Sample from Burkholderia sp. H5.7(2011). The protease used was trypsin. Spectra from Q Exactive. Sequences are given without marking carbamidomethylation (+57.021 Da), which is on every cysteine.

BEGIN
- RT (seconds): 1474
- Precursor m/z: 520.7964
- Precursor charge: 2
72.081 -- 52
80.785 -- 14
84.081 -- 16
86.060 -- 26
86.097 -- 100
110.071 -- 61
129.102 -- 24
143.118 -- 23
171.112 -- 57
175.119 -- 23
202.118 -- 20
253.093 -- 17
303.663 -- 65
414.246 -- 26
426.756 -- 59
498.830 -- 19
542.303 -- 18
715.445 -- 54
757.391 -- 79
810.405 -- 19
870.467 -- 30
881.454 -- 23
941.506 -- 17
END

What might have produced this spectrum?
1. VALSQQAAPR (firm)

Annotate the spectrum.
V immonium at 72.081, L/I immonium at 86.097, a2 at 143.118, b2 at 171.112, y1 at 175.119, y4 at 414.246, y5 at 542.303, y7 at 757.391, y8 at 870.467, y9 at 941.506